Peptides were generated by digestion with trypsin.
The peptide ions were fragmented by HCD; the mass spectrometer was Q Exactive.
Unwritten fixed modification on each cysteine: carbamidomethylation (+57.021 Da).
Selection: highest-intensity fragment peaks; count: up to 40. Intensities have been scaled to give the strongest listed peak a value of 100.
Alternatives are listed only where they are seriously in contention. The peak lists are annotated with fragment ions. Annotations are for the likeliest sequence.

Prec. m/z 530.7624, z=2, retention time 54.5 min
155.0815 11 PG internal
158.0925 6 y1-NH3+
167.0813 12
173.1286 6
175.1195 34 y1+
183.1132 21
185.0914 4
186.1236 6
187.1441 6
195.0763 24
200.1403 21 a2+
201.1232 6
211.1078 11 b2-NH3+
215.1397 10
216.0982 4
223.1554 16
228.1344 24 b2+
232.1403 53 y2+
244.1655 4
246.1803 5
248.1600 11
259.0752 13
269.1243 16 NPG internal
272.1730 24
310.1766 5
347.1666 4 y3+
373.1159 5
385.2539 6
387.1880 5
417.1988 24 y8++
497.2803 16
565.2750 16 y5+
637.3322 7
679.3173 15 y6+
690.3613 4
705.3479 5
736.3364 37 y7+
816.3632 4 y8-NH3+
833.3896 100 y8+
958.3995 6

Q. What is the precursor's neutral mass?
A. By the relation M = (m/z − 1.00728) × 2, M is 1059.510 Da.

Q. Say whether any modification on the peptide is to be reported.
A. No, none.

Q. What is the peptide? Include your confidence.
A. {"INPGNFADGR": "firm, 99%"}

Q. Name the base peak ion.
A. That's y8+ at m/z 833.3896, in other words the last 8 residues (PGNFADGR), charge 1+.

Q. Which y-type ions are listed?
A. y1, y2, y3, y5, y6, y7 and y8.

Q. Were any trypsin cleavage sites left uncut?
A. Missed cleavages: none.